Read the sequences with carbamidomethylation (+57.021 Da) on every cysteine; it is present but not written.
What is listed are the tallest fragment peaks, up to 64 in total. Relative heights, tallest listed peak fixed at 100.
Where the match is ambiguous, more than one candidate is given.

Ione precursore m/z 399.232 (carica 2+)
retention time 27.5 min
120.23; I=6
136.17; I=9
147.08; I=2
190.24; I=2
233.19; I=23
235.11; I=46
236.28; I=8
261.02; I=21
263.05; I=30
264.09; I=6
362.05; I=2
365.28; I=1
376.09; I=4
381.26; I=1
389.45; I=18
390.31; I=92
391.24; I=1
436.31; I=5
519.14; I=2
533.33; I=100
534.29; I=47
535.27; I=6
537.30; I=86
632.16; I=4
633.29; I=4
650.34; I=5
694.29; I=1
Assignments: parent-H2O^2 390.31, y5 537.30, a2 233.19, b2 261.02, y4 436.31, y6 650.34, y6-H2O 632.16, y5-H2O 519.14, b3 362.05, y1 147.08, y3 365.28
Possible peptides:
1. FLTAAFK: 99%
Elemental formula: C40H60N8O9
Theoretical neutral mass: 796.4483 Da
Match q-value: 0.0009
Protein's organism: Lactiplantibacillus plantarum

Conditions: The sample was sourced from Lactiplantibacillus plantarum WCFS1. Lactobacillus plantarum WCFS1 wild type and its lgt (prolipoprotein diacylglyceryl transferase) deletion mutant were compared by proteomics of culture supernatant proteins. The aim was to see how loss of lipoprotein acylation changes the secreted proteins, including release of lipoproteins. Experimental condition: strain: WCFS1; material: culture supernatant proteins; medium: chemically defined medium; extract: TCA precipitation, SDS-PAGE gel slices; genotype: lgt deletion mutant; fraction: gel slice 5. Proteolytic enzyme: trypsin. Instrument: LTQ Orbitrap, CID. Expect fragment mass errors of up to 0.5 m/z.